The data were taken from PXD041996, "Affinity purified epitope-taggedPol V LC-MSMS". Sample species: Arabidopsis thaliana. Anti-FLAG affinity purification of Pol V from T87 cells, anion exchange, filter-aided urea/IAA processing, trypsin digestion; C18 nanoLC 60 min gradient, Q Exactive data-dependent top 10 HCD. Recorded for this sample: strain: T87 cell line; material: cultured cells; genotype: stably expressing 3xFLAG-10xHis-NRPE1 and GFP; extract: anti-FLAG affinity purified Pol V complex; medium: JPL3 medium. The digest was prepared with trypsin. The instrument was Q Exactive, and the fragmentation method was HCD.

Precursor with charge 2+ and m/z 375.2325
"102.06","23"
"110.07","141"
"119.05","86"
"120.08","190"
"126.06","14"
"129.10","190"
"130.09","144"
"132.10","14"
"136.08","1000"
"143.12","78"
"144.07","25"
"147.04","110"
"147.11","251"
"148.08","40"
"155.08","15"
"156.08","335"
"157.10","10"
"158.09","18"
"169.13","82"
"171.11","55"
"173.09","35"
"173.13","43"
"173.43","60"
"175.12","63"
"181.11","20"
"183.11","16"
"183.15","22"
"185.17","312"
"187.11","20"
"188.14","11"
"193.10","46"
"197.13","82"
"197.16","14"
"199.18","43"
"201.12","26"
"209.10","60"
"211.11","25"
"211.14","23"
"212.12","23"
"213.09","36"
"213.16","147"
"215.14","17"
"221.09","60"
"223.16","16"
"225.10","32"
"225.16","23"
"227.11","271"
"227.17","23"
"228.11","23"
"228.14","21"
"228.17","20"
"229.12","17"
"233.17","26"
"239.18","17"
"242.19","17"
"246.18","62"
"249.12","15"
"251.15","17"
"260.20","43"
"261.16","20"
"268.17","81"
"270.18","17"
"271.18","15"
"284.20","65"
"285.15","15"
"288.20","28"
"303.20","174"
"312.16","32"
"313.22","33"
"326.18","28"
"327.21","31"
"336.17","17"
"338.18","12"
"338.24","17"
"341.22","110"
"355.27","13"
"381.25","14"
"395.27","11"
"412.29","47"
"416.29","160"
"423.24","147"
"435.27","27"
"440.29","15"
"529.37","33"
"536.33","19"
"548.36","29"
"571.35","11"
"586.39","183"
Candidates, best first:
#1 YGILGVK, 0.99
Mods: none | Elemental formula: C36H60N8O9 | Calculated mass: 748.4483 Da | Precursor error: +2.8 ppm | Bonds covered: 6 of 6 | Protein's organism: Arabidopsis thaliana | Observed mass: 748.450 Da | Stretches of unproven order: none
Marked peaks: 136.08 imm(Y), 147.11 y1, 129.10 y1-H2O, 586.39 y6, 303.20 y3, 416.29 y4, 130.09 y1-NH3, 341.22 int. GILG, 284.20 int. GIL, 246.18 y2, 221.09 b2, 193.10 a2, 529.37 y5, 228.17 y2-H2O, 270.18 int. LGV